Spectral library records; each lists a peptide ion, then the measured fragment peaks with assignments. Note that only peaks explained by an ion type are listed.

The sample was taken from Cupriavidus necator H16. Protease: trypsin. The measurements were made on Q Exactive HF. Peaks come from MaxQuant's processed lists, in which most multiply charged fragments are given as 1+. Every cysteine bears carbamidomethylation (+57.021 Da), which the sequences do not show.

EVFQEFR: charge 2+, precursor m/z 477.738
{101.071, 4}(Imm-Q) {102.055, 6}(a1+) {112.087, 2}(Imm-R-NH3) {120.081, 100}(Imm-F) {158.093, 3}(y1-NH3+) {175.119, 12}(y1+)
{201.124, 31}(a2+) {211.108, 2}(b2-H2O+) {229.118, 4}(b2+) {276.135, 6}(int(FQ)) {305.160, 3}(y2-NH3+) {322.187, 18}(y2+)
{358.178, 1}(b3-H2O+) {451.231, 11}(y3+) {561.278, 2}(y4-H2O+) {562.260, 7}(y4-NH3+) {579.288, 14}(y4+) {726.357, 20}(y5+)
Confidence: 99%

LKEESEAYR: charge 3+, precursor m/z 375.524
{102.055, 93}(Imm-E) {136.076, 85}(Imm-Y) {158.093, 34}(y1-NH3+) {175.119, 100}(y1+) {217.081, 13}(int(ES)) {242.188, 13}(b2+)
{321.157, 16}(y2-NH3+) {338.182, 59}(y2+) {409.220, 87}(y3+) {520.252, 15}(y4-H2O+) {538.261, 16}(y4+) {607.287, 13}(y5-H2O+)
{883.393, 15}(y7+)
Confidence: 98%

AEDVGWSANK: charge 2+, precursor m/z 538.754
{102.055, 49}(Imm-E) {129.103, 53}(y1-H2O+) {130.087, 14}(y1-NH3+) {147.113, 16}(y1+) {159.091, 16}(Imm-W) {173.092, 100}(a2+)
{201.087, 63}(b2+) {227.065, 9}(int(ED-H2O)) {244.106, 9}(int(GW)) {244.131, 11}(y2-NH3+) {245.077, 14}(int(ED)) {261.156, 20}(y2+)
{316.114, 53}(b3+) {332.193, 15}(y3+) {419.228, 24}(y4+) {662.326, 28}(y6+) {761.390, 11}(y7+) {876.418, 18}(y8+)
Confidence: 99%